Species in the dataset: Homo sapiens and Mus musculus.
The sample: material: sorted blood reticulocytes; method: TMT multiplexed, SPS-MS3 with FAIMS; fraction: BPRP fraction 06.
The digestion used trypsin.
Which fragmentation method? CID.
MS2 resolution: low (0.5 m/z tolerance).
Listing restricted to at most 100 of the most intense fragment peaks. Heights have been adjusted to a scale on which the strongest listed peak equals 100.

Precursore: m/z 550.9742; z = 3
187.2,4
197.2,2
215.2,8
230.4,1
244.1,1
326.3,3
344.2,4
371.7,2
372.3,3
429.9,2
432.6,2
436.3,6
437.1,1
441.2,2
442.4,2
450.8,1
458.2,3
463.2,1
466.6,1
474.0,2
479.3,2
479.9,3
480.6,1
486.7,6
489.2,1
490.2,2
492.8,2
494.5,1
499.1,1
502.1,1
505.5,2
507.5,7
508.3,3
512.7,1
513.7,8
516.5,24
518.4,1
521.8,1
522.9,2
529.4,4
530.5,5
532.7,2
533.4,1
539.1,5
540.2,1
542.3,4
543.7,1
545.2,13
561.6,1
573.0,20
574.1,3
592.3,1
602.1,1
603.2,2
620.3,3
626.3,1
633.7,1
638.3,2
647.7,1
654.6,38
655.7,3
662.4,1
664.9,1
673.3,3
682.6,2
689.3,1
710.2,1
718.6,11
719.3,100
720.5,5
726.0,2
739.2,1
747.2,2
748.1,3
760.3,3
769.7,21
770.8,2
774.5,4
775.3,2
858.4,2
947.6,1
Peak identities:
719.3: y9(2+)
654.6: y8(2+)
516.5: y6(2+)
769.7: y10(2+)
573.0: y7(2+)
545.2: parent-H2O(3+)
215.2: b2
436.3: y5(2+)
187.2: a2
344.2: b3
620.3: b5
638.3: b10(2+)
Candidate peptides:
1. ITEYLC[Carbamidomethyl]EPLRK[TMT6plex] (confident)
Mods: carbamidomethylation on C6 and a TMT 6/10/11-plex tag on K11 | Molecular formula: C71[13C]4H124N17[15N]O21S | Bonds covered: 7 of 10 | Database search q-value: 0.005 | Observed mass: 1649.901 Da